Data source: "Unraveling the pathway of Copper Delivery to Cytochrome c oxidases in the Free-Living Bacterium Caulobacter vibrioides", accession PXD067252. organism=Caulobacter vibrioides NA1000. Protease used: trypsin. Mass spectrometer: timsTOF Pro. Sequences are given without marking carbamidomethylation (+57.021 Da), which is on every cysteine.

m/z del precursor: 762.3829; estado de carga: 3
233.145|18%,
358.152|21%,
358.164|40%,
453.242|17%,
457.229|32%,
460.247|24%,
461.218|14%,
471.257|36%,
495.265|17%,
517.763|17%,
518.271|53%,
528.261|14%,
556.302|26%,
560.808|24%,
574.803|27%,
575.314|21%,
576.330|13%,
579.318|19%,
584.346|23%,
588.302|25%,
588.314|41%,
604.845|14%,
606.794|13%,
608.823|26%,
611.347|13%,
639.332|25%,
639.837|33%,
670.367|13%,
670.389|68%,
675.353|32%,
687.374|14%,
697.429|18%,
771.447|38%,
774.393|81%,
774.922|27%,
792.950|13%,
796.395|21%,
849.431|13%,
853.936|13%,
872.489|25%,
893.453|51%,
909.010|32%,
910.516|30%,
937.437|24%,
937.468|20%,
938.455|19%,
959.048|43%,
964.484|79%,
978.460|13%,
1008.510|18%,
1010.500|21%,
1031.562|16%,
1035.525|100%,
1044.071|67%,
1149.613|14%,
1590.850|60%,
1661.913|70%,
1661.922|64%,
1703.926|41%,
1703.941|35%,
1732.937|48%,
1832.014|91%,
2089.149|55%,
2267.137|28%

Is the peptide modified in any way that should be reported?
None to report.

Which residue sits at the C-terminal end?
Arginine (R).

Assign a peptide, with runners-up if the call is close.
YVIHADPPAAIEAYWQEVGR (near certain, 99%)

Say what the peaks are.
y4 = 460.247; b4-18 = 495.265; b10(2+) = 518.271; b11(2+) = 574.803; internal PPAAIE = 579.318; y5 = 588.314; b12(2+) = 639.332; b12(2+)+i = 639.837; y6 = 774.393; b7 = 796.395; b15(2+) = 849.431; b8 = 893.453; y7 = 937.437; b9 = 964.484; y8 = 1008.510; b10 = 1035.525
Apparently also in the isolation window: SLGNVIIPHELLETTPGEVIR (3+, m/z 763.09): b5 = 471.257; b6 = 584.346; y6 = 670.389; b7 = 697.429; y8 = 872.489; y14 = 1590.850; y15 = 1703.941